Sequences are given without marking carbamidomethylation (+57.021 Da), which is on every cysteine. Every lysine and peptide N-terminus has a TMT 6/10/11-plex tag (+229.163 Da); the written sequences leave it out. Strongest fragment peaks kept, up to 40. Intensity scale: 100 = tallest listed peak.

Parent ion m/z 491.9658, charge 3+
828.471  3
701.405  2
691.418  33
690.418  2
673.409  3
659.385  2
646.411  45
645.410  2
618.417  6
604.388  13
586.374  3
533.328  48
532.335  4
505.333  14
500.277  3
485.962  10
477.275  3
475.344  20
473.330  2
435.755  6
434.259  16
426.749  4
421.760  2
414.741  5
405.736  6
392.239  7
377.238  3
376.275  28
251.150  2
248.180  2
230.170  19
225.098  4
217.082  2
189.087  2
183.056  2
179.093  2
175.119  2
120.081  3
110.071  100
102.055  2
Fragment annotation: 102.06 -> Imm-E | 110.07 -> Imm-H | 120.08 -> Imm-F | 189.09 -> internal SE-CO | 217.08 -> internal SE | 225.10 -> internal HS | 230.17 -> whole tag | 251.15 -> internal LH | 376.28 -> y(1) | 377.24 -> b(1) | 392.24 -> b(5)++ | 405.74 -> y(5)-H2O++ | 414.74 -> y(5)++ | 426.75 -> b(6)-H2O++ | 434.26 -> b(2) | 435.76 -> b(6)++ | 475.34 -> y(2) | 485.96 -> prec-H2O+++ | 500.28 -> b(7)++ | 505.33 -> a(3) | 533.33 -> b(3) | 586.37 -> y(3)-H2O | 604.39 -> y(3) | 618.42 -> a(4) | 646.41 -> b(4) | 673.41 -> y(4)-H2O | 691.42 -> y(4) | 828.47 -> y(5)
Top hit: FGVLHSEVK
How sure: secure
Chemical formula: C63[13C]8H114N14[15N]2O17 | Precursor mass error: -0.1 ppm | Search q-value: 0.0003 | Protein's organism: Gallus gallus

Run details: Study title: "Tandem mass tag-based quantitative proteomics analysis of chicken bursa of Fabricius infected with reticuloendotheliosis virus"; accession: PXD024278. Sampled organism(s): Gallus gallus. Recorded for this sample: strain: specific-pathogen-free chicken; material: bursa of Fabricius; fraction: 8. The proteins underwent trypsin digestion. Run on Q Exactive Plus, fragmented with HCD.